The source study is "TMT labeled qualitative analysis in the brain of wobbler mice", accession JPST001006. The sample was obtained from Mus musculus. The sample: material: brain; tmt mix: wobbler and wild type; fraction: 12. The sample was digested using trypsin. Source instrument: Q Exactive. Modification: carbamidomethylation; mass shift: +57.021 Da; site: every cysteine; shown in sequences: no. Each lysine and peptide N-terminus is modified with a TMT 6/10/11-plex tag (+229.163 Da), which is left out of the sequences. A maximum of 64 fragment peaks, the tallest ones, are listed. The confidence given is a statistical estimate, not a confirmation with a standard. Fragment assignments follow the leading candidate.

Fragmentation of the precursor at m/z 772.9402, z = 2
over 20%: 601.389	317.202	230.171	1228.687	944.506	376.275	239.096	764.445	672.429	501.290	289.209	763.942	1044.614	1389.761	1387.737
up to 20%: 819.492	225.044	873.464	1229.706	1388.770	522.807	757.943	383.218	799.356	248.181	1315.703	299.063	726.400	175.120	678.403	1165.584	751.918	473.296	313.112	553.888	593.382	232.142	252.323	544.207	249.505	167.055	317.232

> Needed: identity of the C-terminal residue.
K, that is, lysine.

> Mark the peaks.
376.275 y1 +K | 601.389 y3 +PQ | 672.429 y4 +A | 819.492 y5 +F | 1044.614 y7 +PQ | 522.807 y7^2+ | 1228.687 y9 +PS | 317.202 b1 +S | 501.290 b3 +PS | 726.400 b5 +PQ | 873.464 b6 +F | 944.506 b7 +A | 289.209 a1 | 473.296 a3 | 763.942 precursor-H2O^2+ | 764.445 precursor-NH3^2+ | 230.171 cleaved tag

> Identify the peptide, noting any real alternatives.
1) SPSPQFAPQK, probability 0.99